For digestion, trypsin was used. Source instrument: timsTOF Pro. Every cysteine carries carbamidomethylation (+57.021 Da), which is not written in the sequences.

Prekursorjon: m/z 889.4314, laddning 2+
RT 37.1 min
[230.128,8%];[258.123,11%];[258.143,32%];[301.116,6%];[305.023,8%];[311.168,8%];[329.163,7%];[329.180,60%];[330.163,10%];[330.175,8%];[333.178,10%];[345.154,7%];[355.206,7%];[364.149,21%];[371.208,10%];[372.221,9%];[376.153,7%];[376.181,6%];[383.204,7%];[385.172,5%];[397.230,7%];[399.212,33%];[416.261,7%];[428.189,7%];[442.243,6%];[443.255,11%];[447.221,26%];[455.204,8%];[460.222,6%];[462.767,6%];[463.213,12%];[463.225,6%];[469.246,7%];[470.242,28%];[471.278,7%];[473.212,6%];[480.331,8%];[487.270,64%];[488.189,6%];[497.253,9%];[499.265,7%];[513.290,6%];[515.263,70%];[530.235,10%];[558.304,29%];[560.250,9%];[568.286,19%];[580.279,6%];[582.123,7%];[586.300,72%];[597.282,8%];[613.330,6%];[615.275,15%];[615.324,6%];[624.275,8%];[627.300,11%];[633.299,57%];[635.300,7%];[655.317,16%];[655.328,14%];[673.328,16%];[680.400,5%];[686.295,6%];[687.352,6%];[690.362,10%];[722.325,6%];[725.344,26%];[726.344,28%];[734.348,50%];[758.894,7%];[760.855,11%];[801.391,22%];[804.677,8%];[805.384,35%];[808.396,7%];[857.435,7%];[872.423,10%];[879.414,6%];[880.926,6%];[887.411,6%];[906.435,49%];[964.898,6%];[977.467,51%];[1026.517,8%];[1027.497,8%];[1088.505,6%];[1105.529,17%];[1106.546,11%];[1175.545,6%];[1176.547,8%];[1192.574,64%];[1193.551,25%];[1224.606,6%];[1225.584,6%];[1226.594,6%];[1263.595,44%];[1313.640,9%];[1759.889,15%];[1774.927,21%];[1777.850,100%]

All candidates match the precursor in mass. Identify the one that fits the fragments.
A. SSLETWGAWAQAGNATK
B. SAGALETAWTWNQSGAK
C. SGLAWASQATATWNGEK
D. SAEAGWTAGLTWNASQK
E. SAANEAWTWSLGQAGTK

Which one? C, SGLAWASQATATWNGEK. b and y ions with a match: 0 for A, 1 for B, 19 for C, 0 for D and 0 for E.

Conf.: secure, 99%
Assignments:
int(AW-CO): 230.128
int(AW): 258.123
b3: 258.143
int(NGE): 301.116
b4-H2O: 311.168
int(AWA): 329.163
b4: 329.180
y3: 333.178
int(WAS): 345.154
int(LAW): 371.208
int(LAWA): 442.243
y4: 447.221
int(TATW): 460.222
int(WASQ): 473.212
a5: 487.270
b5-H2O: 497.253
b5: 515.263
a6: 558.304
b6-H2O: 568.286
b6: 586.300
y5: 633.299
b7-H2O: 655.317
b7: 673.328
y13 2+: 725.344
y6: 734.348
y14 2+: 760.855
b8: 801.391
y7: 805.384
y15-H2O 2+: 808.396
b9: 872.423
prec-NH3 2+: 880.926
y8: 906.435
y9: 977.467
b11-H2O: 1026.517
b11-NH3: 1027.497
y10-NH3: 1088.505
y10: 1105.529
y11-NH3: 1175.545
y11-NH3 iso1: 1176.547
y11: 1192.574
y12: 1263.595
b13-H2O: 1313.640
prec: 1777.850